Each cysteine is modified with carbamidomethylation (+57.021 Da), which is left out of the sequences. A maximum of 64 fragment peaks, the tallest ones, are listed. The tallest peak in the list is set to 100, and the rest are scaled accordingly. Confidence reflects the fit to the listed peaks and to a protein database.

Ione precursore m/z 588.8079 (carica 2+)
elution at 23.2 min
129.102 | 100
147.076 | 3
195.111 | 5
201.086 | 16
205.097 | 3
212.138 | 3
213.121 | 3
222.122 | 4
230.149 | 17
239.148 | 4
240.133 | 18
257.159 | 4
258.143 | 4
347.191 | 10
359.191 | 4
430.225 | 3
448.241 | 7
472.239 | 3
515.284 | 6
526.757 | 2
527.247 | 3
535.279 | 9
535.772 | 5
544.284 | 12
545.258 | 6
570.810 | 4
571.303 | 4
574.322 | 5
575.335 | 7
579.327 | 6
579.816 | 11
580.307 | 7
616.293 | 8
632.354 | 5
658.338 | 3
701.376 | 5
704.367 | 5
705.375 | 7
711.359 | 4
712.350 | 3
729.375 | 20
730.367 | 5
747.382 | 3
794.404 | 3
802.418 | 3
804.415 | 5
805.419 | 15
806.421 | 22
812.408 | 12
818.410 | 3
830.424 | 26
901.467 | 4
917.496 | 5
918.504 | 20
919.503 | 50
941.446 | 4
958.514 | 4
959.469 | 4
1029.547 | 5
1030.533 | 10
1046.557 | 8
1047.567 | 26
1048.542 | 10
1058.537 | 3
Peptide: KETADAITKEA (confidence 99%)
Mods: none
Molecular formula: C49H85N13O20
Calculated mass: 1175.6034 Da
Error: -1.8 ppm
Explained intensity: 36%
Bond coverage: 9 of 10
Source protein: Receptor expression-enhancing protein 5 (REEP5, Q00765)
Location: 164-174
Taxon: Homo sapiens
Neutral mass: 1175.601 Da
Order taken from the database: K1-E2
Peaks accounted for:
129.102 | 100 <?>
147.076 | 3 <?>
195.111 | 5 <?>
201.086 | 16 <y2-H2O>
205.097 | 3 <?>
212.138 | 3 <?>
213.121 | 3 <?>
222.122 | 4 <?>
230.149 | 17 <a2>
239.148 | 4 <?>
240.133 | 18 <b2-H2O>
257.159 | 4 <?>
258.143 | 4 <b2>
347.191 | 10 <y3>
359.191 | 4 <b3>
430.225 | 3 <b4>
448.241 | 7 <y4>
472.239 | 3 <?>
515.284 | 6 <?>
526.757 | 2 <?>
527.247 | 3 <b5-H2O>
535.279 | 9 <b10-H2O^2>
535.772 | 5 <b10-NH3^2>
544.284 | 12 <b10^2>
545.258 | 6 <b5>
570.810 | 4 <?>
571.303 | 4 <?>
574.322 | 5 <?>
575.335 | 7 <?>
579.327 | 6 <?>
579.816 | 11 <?>
580.307 | 7 <?>
616.293 | 8 <b6>
632.354 | 5 <y6>
658.338 | 3 <?>
701.376 | 5 <a7>
704.367 | 5 <?>
705.375 | 7 <?>
711.359 | 4 <b7-H2O>
712.350 | 3 <b7-NH3>
729.375 | 20 <b7>
730.367 | 5 <y7-NH3>
747.382 | 3 <y7>
794.404 | 3 <?>
802.418 | 3 <?>
804.415 | 5 <?>
805.419 | 15 <?>
806.421 | 22 <?>
812.408 | 12 <b8-H2O>
818.410 | 3 <y8>
830.424 | 26 <b8>
901.467 | 4 <y9-H2O>
917.496 | 5 <?>
918.504 | 20 <?>
919.503 | 50 <?>
941.446 | 4 <?>
958.514 | 4 <b9>
959.469 | 4 <?>
1029.547 | 5 <?>
1030.533 | 10 <?>
1046.557 | 8 <?>
1047.567 | 26 <?>
1048.542 | 10 <?>
1058.537 | 3 <?>

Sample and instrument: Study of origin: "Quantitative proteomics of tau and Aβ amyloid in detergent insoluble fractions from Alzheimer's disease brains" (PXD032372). Sample: Homo sapiens. Recorded for this sample: material: frontal cortex; clinical group: Alzheimer's disease. Digest: Lys-N. The measurements used Orbitrap Eclipse as the mass spectrometer and HCD for fragmentation.